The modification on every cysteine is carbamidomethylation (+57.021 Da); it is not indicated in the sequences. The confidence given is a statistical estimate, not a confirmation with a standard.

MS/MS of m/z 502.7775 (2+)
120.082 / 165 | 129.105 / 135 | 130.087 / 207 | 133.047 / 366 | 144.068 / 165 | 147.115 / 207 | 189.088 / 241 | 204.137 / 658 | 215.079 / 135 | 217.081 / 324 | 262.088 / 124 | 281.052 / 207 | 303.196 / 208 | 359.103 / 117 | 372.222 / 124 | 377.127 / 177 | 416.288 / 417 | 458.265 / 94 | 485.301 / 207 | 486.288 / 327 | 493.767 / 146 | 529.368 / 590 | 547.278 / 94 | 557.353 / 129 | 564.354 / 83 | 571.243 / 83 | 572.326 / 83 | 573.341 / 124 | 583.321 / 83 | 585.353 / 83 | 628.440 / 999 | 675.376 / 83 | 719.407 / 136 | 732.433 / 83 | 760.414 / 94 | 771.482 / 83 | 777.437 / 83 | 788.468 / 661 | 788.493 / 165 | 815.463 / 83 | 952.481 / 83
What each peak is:
- y1 +K, 147.115
- y2 +G, 204.137
- y4 +LV, 416.288
- y5 +L, 529.368
- y6 +V, 628.440
- y7 +C, 788.468
- b2 +DT, 217.081
- y1-NH3, 130.087
- b3-H2O, 359.103
- b5-H2O, 571.243
- a2, 189.088
- p-H2O^2, 493.767
- internal TC, 262.088
Top candidate: DTCVLLVGK [very strong]
Formula: C43H77N11O14S
Precursor mass error: +3.2 ppm
Intensity explained: 55%
Cleavages seen: 6 of 8
Observed mass: 1003.540 Da

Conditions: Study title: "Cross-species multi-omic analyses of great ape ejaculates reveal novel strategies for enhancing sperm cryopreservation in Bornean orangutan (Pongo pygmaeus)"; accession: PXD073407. Species listed for the study: Pan troglodytes and Pongo pygmaeus. Sample details: material: sperm cells. Enzymatic digestion was performed using trypsin. Spectra were acquired on Orbitrap Fusion.